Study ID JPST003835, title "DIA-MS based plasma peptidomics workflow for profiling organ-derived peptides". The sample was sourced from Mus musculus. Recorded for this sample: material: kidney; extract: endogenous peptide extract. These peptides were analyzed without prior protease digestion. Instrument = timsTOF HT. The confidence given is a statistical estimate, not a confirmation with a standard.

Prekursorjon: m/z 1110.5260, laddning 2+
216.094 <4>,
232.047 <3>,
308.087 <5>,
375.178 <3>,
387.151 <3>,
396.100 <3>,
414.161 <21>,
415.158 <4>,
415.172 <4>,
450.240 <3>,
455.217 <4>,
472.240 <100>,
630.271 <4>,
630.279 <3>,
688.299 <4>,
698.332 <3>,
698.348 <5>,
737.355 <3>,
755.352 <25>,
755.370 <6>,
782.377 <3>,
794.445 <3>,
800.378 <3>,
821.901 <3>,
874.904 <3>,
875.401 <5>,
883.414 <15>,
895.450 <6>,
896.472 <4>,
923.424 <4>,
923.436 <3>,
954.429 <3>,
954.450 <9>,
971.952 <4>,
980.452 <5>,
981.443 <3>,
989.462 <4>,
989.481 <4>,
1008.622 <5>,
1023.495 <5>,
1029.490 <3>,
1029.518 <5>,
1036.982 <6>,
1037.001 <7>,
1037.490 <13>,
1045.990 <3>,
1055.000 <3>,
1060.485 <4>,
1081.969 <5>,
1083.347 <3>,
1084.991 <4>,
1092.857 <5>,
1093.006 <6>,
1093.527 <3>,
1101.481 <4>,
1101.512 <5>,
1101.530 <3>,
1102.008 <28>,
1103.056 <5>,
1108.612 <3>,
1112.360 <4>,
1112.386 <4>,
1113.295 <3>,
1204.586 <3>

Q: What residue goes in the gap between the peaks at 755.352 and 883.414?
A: The step is 128.062; glutamine (Q) has residue mass 128.059 and matches it.

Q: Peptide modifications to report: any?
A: No, there is none to report.

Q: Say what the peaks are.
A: 472.240 y4; 698.332 y6 +PE; 755.352 y7 +G; 883.414 y8 +Q; 954.450 y9 +A; 1204.586 y11 +HI; 630.271 b6; 800.378 b8 +GI; 874.904 b17^2; 923.436 b18^2 +P; 980.452 b19^2 +N; 1037.001 b20^2 +L; 455.217 y4-17; 737.355 y7-18; 414.161 b4-18; 782.377 b8-18; 971.952 b19-17^2; 216.094 a2; 1101.512 precursor-18^2; 1102.008 precursor-17^2; 875.401 b17^2 iso1

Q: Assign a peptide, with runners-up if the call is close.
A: NESTPTGITDHIAQGPEPNLE
Est. probability: 0.99
Runners-up: none found

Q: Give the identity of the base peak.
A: What appears at m/z 472.240 is y4, namely the last 4 residues (PNLE), charge 1+.

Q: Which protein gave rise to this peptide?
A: OCIA domain-containing protein 1 (Ociad1, Q9CRD0), residues 171 to 191.

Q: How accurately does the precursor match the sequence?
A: The m/z calculates to 1110.5244, so the error is +1.5 ppm.

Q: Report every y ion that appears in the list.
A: y4, y6, y7, y8, y9 and y11.